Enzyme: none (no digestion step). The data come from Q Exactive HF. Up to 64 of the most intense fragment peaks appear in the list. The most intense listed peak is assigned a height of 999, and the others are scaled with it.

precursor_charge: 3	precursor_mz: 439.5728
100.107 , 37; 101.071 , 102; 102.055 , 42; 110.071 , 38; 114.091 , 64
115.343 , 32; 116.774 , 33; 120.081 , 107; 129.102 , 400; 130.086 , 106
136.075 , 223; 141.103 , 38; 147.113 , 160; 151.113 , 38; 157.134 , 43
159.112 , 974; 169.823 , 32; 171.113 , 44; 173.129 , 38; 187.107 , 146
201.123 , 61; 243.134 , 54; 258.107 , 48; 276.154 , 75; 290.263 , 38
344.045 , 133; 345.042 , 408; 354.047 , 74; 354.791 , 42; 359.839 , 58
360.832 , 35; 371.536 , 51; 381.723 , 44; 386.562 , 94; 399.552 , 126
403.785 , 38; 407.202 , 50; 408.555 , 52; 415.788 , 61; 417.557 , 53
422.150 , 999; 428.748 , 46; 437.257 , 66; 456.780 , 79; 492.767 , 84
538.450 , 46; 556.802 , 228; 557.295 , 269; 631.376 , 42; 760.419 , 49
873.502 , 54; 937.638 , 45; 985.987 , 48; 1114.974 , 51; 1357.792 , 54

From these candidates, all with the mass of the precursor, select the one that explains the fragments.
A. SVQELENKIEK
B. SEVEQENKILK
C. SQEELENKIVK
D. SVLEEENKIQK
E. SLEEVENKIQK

A: SVQELENKIEK. The b and y ions that match come to 8 for A, 1 for B, 1 for C, 2 for D and 2 for E.

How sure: firm, 99%
Interpreted peaks: 159.112 a2, 129.102 y1-H2O, 557.295 b5, 556.802 y9-H2O++, 147.113 y1, 187.107 b2, 130.086 y1-NH3, 101.071 imm Q, 492.767 y8-H2O++, 276.154 y2, 437.257 y7++, 873.502 y7, 760.419 y6, 631.376 y5, 102.055 imm E